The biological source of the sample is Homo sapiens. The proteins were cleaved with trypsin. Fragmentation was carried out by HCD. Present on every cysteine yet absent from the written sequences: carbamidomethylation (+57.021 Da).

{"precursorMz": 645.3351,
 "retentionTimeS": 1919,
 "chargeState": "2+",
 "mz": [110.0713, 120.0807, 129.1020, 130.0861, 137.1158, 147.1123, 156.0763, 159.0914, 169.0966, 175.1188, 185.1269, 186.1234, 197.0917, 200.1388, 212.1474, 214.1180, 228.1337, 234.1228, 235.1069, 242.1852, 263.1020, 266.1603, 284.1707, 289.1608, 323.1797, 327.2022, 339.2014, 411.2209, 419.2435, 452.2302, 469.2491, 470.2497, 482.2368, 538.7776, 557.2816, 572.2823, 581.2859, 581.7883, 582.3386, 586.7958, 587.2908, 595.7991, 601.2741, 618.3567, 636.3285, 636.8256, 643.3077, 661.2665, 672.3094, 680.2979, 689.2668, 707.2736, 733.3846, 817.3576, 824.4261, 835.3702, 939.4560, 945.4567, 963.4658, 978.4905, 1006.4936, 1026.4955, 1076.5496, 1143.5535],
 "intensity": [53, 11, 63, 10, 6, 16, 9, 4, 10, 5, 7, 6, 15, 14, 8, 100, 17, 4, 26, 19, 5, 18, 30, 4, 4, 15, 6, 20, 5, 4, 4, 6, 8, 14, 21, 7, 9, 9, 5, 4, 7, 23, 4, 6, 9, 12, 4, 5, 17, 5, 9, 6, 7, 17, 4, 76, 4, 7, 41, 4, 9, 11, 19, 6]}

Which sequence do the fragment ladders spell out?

In neutral form, the 2+ precursor at m/z 645.3351 has a mass of 1288.656 Da.

y ions in order from the C-terminus, measured from water plus a proton (19.018):
y1 147.1123: +128.0945 = K
y2 284.1707: +137.0584 = H
y3 470.2497: +186.0790 = W
y4 557.2816: +87.0319 = S
y5 672.3094: +115.0278 = D
y6 835.3702: +163.0608 = Y
y7 963.4658: +128.0956 = K
y8 1076.5496: +113.0838 = L/I
Step from the final y ion to the whole peptide (MH+): 213.11 = possibly G + R, or N + V (order not shown)

In the b series, reading runs from the N-terminus and begins at a proton (1.007):
b2 214.1180: +213.1107 = possibly G + R, or N + V (order not shown)
b3 327.2022: +113.0842 = L/I
b5 618.3567: +291.1545 = possibly K + Y (order not shown)
b6 733.3846: +115.0279 = D
b8 1006.4936: +273.1090 = possibly C(+57.02) + L/I, or S + W (order not shown)
b9 1143.5535: +137.0599 = H
From the end of the b ladder to the whole peptide (MH+, less water): 128.10 = K

What the steps support is <gap 213.1107>LKYDSWHK; they leave the rest open. Each L may be isoleucine.

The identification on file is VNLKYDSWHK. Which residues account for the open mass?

VN accounts for the 213.1107 gap (calc. 213.111).
Calculated mass 1288.656 Da; observed 1288.656 Da.

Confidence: 0.99
Labelled peaks: [(147.11, "y1"), (284.17, "y2"), (470.25, "y3"), (557.28, "y4"), (672.31, "y5"), (835.37, "y6"), (963.47, "y7"), (482.24, "y7^2"), (1076.55, "y8"), (538.78, "y8^2"), (595.80, "y9^2"), (214.12, "b2"), (327.20, "b3"), (618.36, "b5"), (733.38, "b6"), (1006.49, "b8"), (1143.55, "b9"), (572.28, "b9^2"), (129.10, "y1-H2O"), (130.09, "y1-NH3"), (266.16, "y2-H2O"), (817.36, "y6-H2O"), (945.46, "y7-H2O"), (586.80, "y9-H2O^2"), (587.29, "y9-NH3^2"), (197.09, "b2-NH3"), (186.12, "a2"), (636.33, "p-H2O^2"), (636.83, "p-NH3^2"), (200.14, "int. NL-CO"), (228.13, "int. NL"), (242.19, "int. LK"), (110.07, "immonium H"), (159.09, "immonium W")]